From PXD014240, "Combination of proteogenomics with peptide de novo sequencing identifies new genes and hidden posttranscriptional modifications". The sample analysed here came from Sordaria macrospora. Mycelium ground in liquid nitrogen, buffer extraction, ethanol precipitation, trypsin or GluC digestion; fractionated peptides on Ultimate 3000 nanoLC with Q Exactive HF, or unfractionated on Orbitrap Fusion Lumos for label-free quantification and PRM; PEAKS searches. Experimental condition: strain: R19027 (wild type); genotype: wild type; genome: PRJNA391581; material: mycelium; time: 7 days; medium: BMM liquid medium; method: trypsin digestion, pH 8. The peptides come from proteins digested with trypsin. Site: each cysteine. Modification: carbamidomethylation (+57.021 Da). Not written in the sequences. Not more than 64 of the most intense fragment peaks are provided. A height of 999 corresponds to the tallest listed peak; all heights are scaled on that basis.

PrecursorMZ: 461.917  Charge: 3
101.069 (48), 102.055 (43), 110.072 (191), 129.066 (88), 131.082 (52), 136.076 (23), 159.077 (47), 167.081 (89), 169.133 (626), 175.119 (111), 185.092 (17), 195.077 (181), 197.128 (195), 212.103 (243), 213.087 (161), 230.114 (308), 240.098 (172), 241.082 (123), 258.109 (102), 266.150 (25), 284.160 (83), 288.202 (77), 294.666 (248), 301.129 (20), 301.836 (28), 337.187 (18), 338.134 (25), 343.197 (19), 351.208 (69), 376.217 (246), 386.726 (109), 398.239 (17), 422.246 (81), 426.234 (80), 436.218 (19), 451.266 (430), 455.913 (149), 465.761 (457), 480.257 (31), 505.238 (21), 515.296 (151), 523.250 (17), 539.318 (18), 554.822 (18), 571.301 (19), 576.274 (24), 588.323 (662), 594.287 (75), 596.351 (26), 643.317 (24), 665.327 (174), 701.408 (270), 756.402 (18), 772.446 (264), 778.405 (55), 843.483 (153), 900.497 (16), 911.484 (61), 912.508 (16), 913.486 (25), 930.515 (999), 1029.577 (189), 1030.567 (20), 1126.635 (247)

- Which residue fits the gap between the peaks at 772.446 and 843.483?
  It works out to 71.037, which fits alanine (A) (residue mass 71.037).

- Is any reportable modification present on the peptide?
  Nope.

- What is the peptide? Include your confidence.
  QEPVSAALHYLR
How sure: very strong

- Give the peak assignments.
  175.119 (y1) | 288.202 (y2) | 451.266 (y3) | 588.323 (y4) | 294.666 (y4++) | 701.408 (y5) | 351.208 (y5++) | 772.446 (y6) | 386.726 (y6++) | 843.483 (y7) | 422.246 (y7++) | 930.515 (y8) | 465.761 (y8++) | 1029.577 (y9) | 515.296 (y9++) | 1126.635 (y10) | 376.217 (y10+++) | 258.109 (b2) | 571.301 (y4-NH3) | 912.508 (y8-H2O) | 913.486 (y8-NH3) | 554.822 (y10-H2O++) | 240.098 (b2-H2O) | 241.082 (b2-NH3) | 338.134 (b3-NH3) | 436.218 (b4-H2O) | 523.250 (b5-H2O) | 594.287 (b6-H2O) | 665.327 (b7-H2O) | 778.405 (b8-H2O) | 101.069 (a1) | 230.114 (a2) | 455.913 (parent-H2O+++) | 131.082 (SA-CO internal) | 159.077 (SA internal) | 169.133 (PV-CO internal) | 197.128 (PV internal) | 266.150 (PVS-H2O internal) | 284.160 (PVS internal) | 301.129 (HY internal) | 343.197 (SAAL internal) | 426.234 (PVSAA internal) | 539.318 (PVSAAL internal) | 102.055 (imm E) | 110.072 (imm H) | 136.076 (imm Y)